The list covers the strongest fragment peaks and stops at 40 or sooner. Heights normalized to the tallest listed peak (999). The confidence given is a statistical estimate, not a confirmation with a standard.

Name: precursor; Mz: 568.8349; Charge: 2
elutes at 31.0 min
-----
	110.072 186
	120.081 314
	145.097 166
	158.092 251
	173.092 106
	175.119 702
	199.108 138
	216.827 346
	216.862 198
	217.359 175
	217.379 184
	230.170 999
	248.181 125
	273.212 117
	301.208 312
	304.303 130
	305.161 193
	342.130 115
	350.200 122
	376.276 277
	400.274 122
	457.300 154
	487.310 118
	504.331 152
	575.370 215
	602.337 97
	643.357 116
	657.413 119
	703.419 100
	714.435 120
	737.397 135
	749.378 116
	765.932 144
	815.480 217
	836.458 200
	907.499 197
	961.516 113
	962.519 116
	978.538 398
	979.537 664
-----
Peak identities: 175.119: y(1) +R, 737.397: y(7), 836.458: y(8) +V, 301.208: b(1) +(tmt)-A, 400.274: b(2) +V, 457.300: b(3) +G, 657.413: b(5) +LS, 714.435: b(6) +G, 815.480: b(7) +T, 158.092: y(1)-NH3, 305.161: y(2)-NH3, 273.212: a(1), 120.081: F immonium, 230.170: cleaved tag
Leading candidate: (tmt)-AVGLSGTFR
ID confidence: secure
Modifications: a TMT 6/10/11-plex tag on the N-terminus
Elemental formula: C48[13C]4H86N13[15N]O14
Intensity explained: 45%
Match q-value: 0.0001
Neutral mass: 1135.655 Da

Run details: Species: Rattus norvegicus. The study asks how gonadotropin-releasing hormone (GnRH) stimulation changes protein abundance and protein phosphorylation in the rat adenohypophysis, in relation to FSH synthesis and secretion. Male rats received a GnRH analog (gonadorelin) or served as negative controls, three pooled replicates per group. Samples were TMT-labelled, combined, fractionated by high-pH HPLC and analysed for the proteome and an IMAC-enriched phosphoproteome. Sample conditions: material: adenohypophysis; multiplexed conditions: negative control and GnRH (gonadorelin) treated. Protein digestion was performed with trypsin. Instrument: Q Exactive HF (fragmentation by HCD).